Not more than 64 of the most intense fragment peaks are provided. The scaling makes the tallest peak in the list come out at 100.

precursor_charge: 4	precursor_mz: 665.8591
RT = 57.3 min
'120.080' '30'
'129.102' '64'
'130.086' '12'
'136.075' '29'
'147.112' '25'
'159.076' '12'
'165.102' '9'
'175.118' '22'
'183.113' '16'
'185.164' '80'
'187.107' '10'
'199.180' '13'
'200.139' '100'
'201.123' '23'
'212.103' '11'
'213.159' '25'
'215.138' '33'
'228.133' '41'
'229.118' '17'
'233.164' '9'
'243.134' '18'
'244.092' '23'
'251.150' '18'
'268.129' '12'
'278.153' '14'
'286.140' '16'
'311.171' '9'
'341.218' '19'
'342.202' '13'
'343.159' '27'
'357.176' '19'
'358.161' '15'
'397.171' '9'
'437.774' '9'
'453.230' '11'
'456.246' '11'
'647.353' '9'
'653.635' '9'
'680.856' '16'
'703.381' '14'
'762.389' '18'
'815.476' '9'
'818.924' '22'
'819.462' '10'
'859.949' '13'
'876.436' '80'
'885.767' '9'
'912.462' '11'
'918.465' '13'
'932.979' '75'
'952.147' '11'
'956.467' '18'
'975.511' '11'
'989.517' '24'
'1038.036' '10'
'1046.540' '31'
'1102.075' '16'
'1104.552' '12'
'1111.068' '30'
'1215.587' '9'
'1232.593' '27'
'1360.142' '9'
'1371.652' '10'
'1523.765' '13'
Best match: NLLVENIIDIYKQEC(+57.02)SSRPLQK, 0.99
Precursor error: +2.6 ppm | Explained intensity: 68% | Protein: E3 ubiquitin-protein ligase TRIM63 (TRIM63, Q969Q1) | Residues: 95-116 | Taxon: Homo sapiens | Precursor neutral mass: 2659.407 Da | Order taken from the database: N1-L2, S16-Q21
Peak identities: 200.139 a2+; 185.164 int(LV-CO); 876.436 y14++; 932.979 y15++; 129.102 y1-H2O+; 228.133 b2+; 1046.540 y17++; 1111.068 y18++; 136.075 immonium Y; 1232.593 y10+; 343.159 int(VEN); 147.112 y1+; 213.159 int(LV); 989.517 y16++; 201.123 int(VE-CO); 244.092 int(EN); 818.924 y13++; 341.218 b3+; 357.176 int(ENI); 762.389 y12++; 229.118 int(VE); 680.856 y11++; 1102.075 y18-H2O++; 1523.765 y12+; 342.202 int(LVE); 1104.552 y9+; 130.086 y1-NH3+; 975.511 y8+; 456.246 int(LVEN); 1038.036 y17-NH3++; 815.476 y7+; 1215.587 y10-NH3+

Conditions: Organism(s): Homo sapiens. Recorded for this sample: clinical group: histologically normal; time: fetal; material: heart; extract: basic reversed-phase peptide fractionation; method: basic reversed-phase fractionation, LTQ Orbitrap Elite; fraction: 17. Protease used: trypsin. Fragmented using HCD.